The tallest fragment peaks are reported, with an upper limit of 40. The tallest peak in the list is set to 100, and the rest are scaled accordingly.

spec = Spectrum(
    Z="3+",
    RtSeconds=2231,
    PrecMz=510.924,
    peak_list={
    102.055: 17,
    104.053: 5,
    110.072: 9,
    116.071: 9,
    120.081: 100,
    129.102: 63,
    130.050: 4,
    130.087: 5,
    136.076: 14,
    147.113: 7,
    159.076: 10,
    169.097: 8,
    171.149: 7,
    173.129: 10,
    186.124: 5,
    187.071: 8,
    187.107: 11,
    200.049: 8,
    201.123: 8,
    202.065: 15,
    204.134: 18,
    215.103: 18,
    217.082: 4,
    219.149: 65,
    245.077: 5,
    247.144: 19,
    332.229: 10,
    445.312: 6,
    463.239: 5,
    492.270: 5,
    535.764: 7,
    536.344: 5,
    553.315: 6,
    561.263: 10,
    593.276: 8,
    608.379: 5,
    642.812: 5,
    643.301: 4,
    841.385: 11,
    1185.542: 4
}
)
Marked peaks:
147.113 y1 +K
204.134 y2 +G
332.229 y3 +K
445.312 y4 +L
608.379 y5 +Y
535.764 y9²⁺
1185.542 y10 +D
593.276 y10²⁺
642.812 y11²⁺ +V
247.144 b2 +FV
129.102 y1-H2O
130.087 y1-NH3
186.124 y2-H2O
187.107 y2-NH3
219.149 a2
159.076 internal DA-CO
187.071 internal DA
215.103 internal VD
217.082 internal DE-CO
245.077 internal DE
102.055 imm E
104.053 imm M
120.081 imm F
136.076 imm Y
Likeliest peptide: FVVDADEM[+15.9949]YLKGK 0.99
Formula: C69H107N15O22S | Calculated mass: 1529.7436 Da | Explained intensity: 77% | Precursor neutral mass: 1529.750 Da | Order not fixed by the main ion series: F1-V2, A5-M8

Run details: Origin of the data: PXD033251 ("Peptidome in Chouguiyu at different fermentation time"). Material from Siniperca chuatsi was analysed. Sample details: material: fermented fish (Chouguiyu); treatment: spontaneous fermentation; time: 8 days fermentation; extract: peptide extract (0.01 M HCl, ethanol deproteinised). The spectra come from peptides that were not subjected to protease digestion. Spectra were acquired by HCD fragmentation; the instrument was Q Exactive HF.